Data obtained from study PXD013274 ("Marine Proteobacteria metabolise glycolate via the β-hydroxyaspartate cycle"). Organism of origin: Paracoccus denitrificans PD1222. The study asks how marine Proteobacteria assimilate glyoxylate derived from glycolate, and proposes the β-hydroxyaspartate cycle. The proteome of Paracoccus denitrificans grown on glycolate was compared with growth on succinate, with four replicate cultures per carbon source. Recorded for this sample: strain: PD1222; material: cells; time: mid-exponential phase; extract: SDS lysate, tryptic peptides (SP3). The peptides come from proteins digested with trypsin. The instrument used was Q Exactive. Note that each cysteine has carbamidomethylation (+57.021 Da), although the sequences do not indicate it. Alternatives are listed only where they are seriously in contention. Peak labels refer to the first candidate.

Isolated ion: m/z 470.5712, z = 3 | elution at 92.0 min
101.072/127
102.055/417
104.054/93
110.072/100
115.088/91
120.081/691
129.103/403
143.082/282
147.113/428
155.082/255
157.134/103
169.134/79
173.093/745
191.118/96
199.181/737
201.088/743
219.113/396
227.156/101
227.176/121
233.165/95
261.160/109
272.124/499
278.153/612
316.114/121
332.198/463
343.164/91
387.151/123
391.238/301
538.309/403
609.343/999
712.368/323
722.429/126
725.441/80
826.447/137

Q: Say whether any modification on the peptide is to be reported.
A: Negative.

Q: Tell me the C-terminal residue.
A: Lysine, written K.

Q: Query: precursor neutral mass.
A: 1408.692 Da, which is the difference m/z − 1.00728 multiplied by 3.

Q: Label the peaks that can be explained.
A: y1+ at 147.113, y2+ at 278.153, y3+ at 391.238, y4+ at 538.309, y5+ at 609.343, y6+ at 722.429, b2+ at 201.088, b3+ at 272.124, b4+ at 343.164, y1-H2O+ at 129.103, a2+ at 173.093, internal AA-CO at 115.088, internal AA at 143.082, internal AF-CO at 191.118, internal AF at 219.113, internal FL-CO at 233.165, internal FL at 261.160, internal AED at 316.114, internal IAF at 332.198, internal AAED at 387.151, imm E at 102.055, imm M at 104.054, imm F at 120.081

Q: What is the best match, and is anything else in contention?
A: AEAAEDTIAFLMK, probability 0.99

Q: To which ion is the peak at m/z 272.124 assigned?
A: m/z 272.124 represents b3+, namely the first 3 residues (AEA), charge 1+.